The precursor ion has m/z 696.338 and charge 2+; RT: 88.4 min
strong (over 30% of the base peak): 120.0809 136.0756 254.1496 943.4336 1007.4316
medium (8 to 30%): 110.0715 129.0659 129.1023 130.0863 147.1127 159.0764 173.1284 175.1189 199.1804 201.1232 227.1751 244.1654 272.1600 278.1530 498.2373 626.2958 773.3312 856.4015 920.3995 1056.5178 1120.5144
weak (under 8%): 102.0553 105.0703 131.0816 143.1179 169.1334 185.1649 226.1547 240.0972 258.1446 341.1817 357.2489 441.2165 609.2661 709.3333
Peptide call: ASLLSFM(ox)QGYMK (confidence 99%)
Formula: C62H98N14O18S2; Monoisotopic mass: 1390.6625 Da; Matched intensity: 88%; Bonds covered: 10 of 11; Measured neutral mass: 1390.661 Da; Order not shown by the fragments: A1-S2
Ion assignments: {"120.0809": "Imm-F", "129.1023": "y1-H2O", "130.0863": "y1-NH3", "131.0816": "a2", "136.0756": "Imm-Y", "147.1127": "y1", "159.0764": "b2", "173.1284": "SL-CO internal", "199.1804": "LL-CO internal", "201.1232": "SL internal", "227.1751": "LL internal", "244.1654": "a3", "254.1496": "b3-H2O", "272.1600": "b3", "278.1530": "y2", "441.2165": "y3", "498.2373": "y4", "609.2661": "y5-NH3", "626.2958": "y5", "709.3333": "y6-CH4SO", "773.3312": "y6", "856.4015": "y7-CH4SO", "920.3995": "y7", "943.4336": "y8-CH4SO", "1007.4316": "y8", "1056.5178": "y9-CH4SO", "1120.5144": "y9"}

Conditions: The material is from Homo sapiens. Conditions of this sample: extract: depleted plasma, basic reversed-phase peptide fraction; fraction: 8. Fragmented using HCD.